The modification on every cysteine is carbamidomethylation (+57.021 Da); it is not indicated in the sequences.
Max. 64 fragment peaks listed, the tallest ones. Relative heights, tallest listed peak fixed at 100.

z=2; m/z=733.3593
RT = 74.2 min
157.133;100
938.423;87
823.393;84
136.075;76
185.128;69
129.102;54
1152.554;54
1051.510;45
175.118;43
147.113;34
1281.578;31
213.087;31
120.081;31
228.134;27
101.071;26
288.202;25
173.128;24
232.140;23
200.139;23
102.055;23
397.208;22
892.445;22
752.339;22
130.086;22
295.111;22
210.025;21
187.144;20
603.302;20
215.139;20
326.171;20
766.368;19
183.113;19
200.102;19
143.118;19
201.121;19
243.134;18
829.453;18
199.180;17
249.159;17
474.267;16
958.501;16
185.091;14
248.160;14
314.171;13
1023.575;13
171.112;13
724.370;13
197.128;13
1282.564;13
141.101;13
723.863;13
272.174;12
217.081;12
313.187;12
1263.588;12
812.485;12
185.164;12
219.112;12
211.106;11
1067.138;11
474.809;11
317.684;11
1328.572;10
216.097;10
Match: AIETLDGYELEGR
Est. probability: 99%
Alternative assignments: none
Formula: C63H100N16O24
Monoisotopic mass: 1464.7096 Da
Mass error: -3.8 ppm
Share of listed intensity explained: 51%
Backbone bonds with an ion: 10 of 12
Source protein: RRM domain-containing protein (AXG93_4225s1560, A0A176WTC8)
Residues: 166-178
Fragment assignments: 102.055 immonium E; 136.075 immonium Y; 157.133 a2; 175.118 y1; 185.128 b2; 187.144 int. TL-CO; 197.128 int. TL-H2O; 215.139 int. TL; 232.140 y2; 243.134 int. IE; 314.171 b3; 397.208 b4-H2O; 474.267 y4; 603.302 y5; 766.368 y6; 823.393 y7; 938.423 y8; 1051.510 y9; 1152.554 y10; 1263.588 y11-H2O; 1281.578 y11

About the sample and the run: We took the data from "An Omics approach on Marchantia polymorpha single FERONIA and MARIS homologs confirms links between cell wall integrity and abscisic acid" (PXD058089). In terms of species, the sample is from Marchantia polymorpha. Sample details: run type: fraction series; material: thallus with rhizoids; pooled conditions: Tak-1, Tak-2, Mpfer-1, Mpmri-1; extract: strong cation exchange fractionation; fraction: SCX fraction 5. The protease here was trypsin. Mass spectrometer Q Exactive Plus, fragmentation HCD.